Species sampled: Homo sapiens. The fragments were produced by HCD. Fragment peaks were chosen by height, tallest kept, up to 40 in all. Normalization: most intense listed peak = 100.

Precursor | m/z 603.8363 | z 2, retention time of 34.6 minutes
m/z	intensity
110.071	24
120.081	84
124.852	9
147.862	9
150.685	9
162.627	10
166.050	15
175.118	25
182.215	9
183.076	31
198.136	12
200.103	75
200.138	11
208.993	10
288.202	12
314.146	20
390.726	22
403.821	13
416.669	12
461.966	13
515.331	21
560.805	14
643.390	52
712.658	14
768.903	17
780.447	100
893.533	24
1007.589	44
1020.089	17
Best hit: AQNLHQNLIR (prob. 0.99)
Formula: C51H87N19O15
Error: -4.0 ppm
Cleavages seen: 7 of 9
Taxon: Homo sapiens
Observed mass: 1205.658 Da
Stretches of unproven order: A1-Q2, N7-L8
Labelled peaks:
* 175.118 = y1
* 288.202 = y2
* 515.331 = y4
* 643.390 = y5
* 780.447 = y6
* 390.726 = y6(2+)
* 893.533 = y7
* 1007.589 = y8
* 200.103 = b2
* 314.146 = b3
* 183.076 = b2-NH3
* 110.071 = imm. H